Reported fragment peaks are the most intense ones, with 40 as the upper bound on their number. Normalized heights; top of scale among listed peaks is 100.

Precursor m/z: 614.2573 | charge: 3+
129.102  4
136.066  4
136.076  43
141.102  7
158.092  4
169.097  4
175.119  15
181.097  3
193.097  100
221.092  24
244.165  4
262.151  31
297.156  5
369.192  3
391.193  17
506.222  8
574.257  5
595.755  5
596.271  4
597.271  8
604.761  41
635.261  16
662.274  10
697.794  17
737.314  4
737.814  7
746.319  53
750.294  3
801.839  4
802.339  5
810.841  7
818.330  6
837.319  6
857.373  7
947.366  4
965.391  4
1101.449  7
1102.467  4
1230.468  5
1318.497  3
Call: GYEPADSRQSDEDESR
Estimated probability: 0.99
Alternative assignments: none in contention
PTMs: none
Error: -0.4 ppm
Cleavages seen: 12 of 15
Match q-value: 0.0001
Neutral mass: 1839.750 Da
Stretches of unproven order: G1-Y2, S7-Q9
Ions assigned:
m/z 136.076: immonium Y
m/z 141.102: PA-CO internal
m/z 158.092: y1-NH3
m/z 169.097: PA internal
m/z 175.119: y1
m/z 193.097: a2
m/z 221.092: b2
m/z 262.151: y2
m/z 391.193: y3
m/z 506.222: y4
m/z 595.755: y10-H2O²⁺
m/z 604.761: y10²⁺
m/z 635.261: y5
m/z 662.274: y11²⁺
m/z 697.794: y12²⁺
m/z 737.314: y13-H2O²⁺
m/z 737.814: y13-H2O²⁺ iso1
m/z 746.319: y13²⁺
m/z 750.294: y6
m/z 801.839: y14-H2O²⁺
m/z 802.339: y14-H2O²⁺ iso1
m/z 810.841: y14²⁺
m/z 837.319: y7
m/z 947.366: y8-H2O

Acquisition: The protease here was trypsin. Spectra were recorded on Q Exactive using HCD fragmentation.